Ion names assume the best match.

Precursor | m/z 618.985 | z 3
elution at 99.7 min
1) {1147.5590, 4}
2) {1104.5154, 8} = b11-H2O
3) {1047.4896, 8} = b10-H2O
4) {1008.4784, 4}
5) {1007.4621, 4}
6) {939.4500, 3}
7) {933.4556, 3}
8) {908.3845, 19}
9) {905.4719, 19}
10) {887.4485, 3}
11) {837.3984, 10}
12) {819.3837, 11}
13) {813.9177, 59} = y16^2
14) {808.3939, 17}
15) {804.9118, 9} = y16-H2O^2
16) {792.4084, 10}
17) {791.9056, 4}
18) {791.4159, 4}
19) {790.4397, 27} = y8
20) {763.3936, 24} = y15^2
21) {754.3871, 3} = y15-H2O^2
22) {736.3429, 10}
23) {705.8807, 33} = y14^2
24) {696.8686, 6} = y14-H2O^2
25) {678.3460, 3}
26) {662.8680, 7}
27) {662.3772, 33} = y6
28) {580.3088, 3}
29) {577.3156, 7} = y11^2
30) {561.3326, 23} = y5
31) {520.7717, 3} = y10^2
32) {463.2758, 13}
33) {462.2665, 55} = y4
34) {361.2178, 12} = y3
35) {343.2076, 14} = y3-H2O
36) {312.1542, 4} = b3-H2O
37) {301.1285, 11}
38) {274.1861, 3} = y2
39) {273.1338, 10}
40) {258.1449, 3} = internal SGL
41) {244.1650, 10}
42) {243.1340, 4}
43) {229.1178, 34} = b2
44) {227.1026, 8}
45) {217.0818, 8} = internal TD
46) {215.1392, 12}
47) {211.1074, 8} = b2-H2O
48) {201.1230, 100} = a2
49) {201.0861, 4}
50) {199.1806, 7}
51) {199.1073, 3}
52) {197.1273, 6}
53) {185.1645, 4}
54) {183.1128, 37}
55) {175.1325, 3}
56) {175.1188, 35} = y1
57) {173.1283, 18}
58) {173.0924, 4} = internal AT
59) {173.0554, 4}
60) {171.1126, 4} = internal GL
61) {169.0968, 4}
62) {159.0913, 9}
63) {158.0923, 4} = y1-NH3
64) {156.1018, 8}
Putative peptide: EVTDSGLLLDGATVTSVR with a sodium ion in place of a proton (+21.982 Da); the site is not settled (good, 90%)
Neutral mass: 1853.933 Da

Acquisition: The study covers Alteromonas macleodii and Ruegeria pomeroyi DSS-3. Recorded for this sample: strain: DSS-3; material: cells; medium: acetate. Digestion protease: trypsin. Analysis was carried out on Orbitrap Fusion.